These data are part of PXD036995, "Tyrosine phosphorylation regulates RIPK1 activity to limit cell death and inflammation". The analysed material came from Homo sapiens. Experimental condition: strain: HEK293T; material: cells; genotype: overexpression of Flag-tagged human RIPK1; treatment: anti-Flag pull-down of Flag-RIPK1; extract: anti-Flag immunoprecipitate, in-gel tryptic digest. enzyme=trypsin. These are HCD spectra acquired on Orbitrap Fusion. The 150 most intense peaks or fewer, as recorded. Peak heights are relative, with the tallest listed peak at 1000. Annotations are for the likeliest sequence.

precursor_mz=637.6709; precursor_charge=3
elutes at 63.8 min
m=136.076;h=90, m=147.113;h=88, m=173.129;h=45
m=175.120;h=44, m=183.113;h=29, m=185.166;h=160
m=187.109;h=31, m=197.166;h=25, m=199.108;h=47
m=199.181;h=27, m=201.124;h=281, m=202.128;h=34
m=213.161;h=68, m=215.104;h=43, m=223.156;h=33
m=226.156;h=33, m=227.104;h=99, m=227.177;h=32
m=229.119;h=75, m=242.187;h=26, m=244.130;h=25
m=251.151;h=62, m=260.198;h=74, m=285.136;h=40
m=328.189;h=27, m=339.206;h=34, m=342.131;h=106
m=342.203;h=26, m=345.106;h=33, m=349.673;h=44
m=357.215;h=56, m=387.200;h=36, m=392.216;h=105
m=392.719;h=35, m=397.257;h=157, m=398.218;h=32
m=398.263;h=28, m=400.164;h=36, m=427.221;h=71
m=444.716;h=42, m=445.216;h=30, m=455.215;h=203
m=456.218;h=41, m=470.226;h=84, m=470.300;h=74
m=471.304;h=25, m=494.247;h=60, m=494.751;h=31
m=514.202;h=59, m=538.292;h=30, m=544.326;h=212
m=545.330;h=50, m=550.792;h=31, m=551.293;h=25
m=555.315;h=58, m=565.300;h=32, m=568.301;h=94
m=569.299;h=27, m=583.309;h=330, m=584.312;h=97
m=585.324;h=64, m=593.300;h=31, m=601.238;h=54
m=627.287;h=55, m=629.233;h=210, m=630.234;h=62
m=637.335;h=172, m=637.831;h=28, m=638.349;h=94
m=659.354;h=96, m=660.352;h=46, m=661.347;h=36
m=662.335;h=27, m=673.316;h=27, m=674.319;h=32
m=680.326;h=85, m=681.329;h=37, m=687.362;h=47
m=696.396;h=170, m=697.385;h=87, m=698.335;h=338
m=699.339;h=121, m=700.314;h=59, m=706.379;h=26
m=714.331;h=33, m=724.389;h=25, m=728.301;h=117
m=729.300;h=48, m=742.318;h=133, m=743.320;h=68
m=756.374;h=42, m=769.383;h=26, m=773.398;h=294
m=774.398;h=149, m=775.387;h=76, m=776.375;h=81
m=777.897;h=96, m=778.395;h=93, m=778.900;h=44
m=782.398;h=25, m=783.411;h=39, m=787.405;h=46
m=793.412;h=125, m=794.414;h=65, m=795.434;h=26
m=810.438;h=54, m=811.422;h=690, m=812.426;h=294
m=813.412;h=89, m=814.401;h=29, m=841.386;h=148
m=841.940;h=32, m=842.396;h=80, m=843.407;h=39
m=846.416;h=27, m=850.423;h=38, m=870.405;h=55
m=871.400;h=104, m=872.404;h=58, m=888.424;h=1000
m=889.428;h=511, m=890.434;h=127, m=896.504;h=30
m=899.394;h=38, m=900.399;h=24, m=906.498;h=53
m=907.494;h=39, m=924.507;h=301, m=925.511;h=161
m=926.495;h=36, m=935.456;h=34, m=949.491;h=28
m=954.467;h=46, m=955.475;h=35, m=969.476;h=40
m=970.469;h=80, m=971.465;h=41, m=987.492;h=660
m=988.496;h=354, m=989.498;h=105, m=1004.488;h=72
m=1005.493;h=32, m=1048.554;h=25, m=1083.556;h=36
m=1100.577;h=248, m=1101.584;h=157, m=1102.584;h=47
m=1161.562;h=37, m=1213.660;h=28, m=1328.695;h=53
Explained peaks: y1 +K at 147.11, y2 +I at 260.20, y3 +H at 397.26, y4 +F at 544.33, y5 +D at 659.35, y6 +N at 773.40, y6^2 at 387.20, y7 +D at 888.42, y7^2 at 444.72, y8 +V at 987.49, y8^2 at 494.25, y9 +L at 1100.58, y9^2 at 550.79, y10 +I at 1213.66, y11 +N(deam) at 1328.70, y13^2 +PE at 777.90, y14^2 +K at 841.94, b2 +DL at 229.12, b3 +K at 357.22, b5 +PE at 583.31, b6 +N(deam) at 698.34, b6^2 at 349.67, b7 +I at 811.42, b8 +L at 924.51, y2-18 at 242.19, y6-17 at 756.37, y7-18 at 870.41, y7-17 at 871.40, y8-18 at 969.48, y8-17 at 970.47, y9-17 at 1083.56, y13-17^2 at 769.38, b3-18 at 339.21, b5-18 at 565.30, b6-18 at 680.33, b7-18 at 793.41, b8-18 at 906.50, a2 at 201.12, a5 at 555.32, int LV-28 at 185.17, int VD-28 at 187.11, int PE-28 at 199.11, int IL-28 at 199.18, int LV at 213.16, int VD at 215.10, int HI-28 at 223.16, int KP at 226.16, int PE at 227.10, int IL at 227.18, int HI at 251.15, int FH at 285.14, int LVD at 328.19, int PEN(deam) at 342.13, int N(deam)IL at 342.20, int DND at 345.11, int FHI at 398.22, int DFH at 400.16, int PEN(deam)I at 455.22, int KPEN(deam) at 470.23, int PEN(deam)IL at 568.30, a2 M+1 at 202.13, y3 M+1 at 398.26, y7^2 M+1 at 445.22, int PEN(deam)I M+1 at 456.22, y8^2 M+1 at 494.75, y4 M+1 at 545.33, y9^2 M+1 at 551.29, int PEN(deam)IL M+1 at 569.30, b5 M+1 at 584.31, y5 M+1 at 660.35, b6-18 M+1 at 681.33, b6 M+1 at 699.34, y6 M+1 at 774.40, y13^2 M+1 at 778.40, y13^2 M+2 at 778.90, b7-18 M+1 at 794.41, b7 M+1 at 812.43, y7-17 M+1 at 872.40, y7 M+1 at 889.43, y7 M+2 at 890.43, b8-18 M+1 at 907.49, b8 M+1 at 925.51, y8-17 M+1 at 971.47, y8 M+1 at 988.50, y8 M+2 at 989.50, y9 M+1 at 1101.58, y9 M+2 at 1102.58
Peptide call: DLKPEN(deam)ILVDNDFHIK
Probability: 99%
Lower-ranked matches: -
Chemical formula: C86H135N21O28; Monoisotopic mass: 1909.9785 Da; Precursor error: +6.4 ppm; Intensity explained: 74%; Bond coverage: 13 of 15; Protein: Receptor-interacting serine/threonine-protein kinase 1 (RIPK1, Q13546); Residues: 138-153; Taxon: Homo sapiens; Residues the ladder does not order: D1-L2, P4-E5